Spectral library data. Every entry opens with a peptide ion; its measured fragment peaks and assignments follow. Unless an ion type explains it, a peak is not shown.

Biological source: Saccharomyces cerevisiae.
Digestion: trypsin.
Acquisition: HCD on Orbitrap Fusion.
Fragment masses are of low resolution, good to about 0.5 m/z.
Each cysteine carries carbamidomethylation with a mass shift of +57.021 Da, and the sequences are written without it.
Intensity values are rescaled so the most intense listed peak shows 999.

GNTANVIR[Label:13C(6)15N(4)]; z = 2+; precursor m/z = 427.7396
155.04 651 b2-NH3
172.03 366 b2
185.12 778 y1
255.06 379 b3-H2O
298.14 489 y2
379.16 137 y3-H2O
397.24 371 y3
494.23 160 y4-NH3
511.27 999 y4
512.20 296 y4+i
582.36 575 y5
583.34 259 y5+i
683.35 417 y6
684.36 216 y6+i
Confidence: 90%
Runners-up: GNTANVLR[Label:13C(6)15N(4)] 5%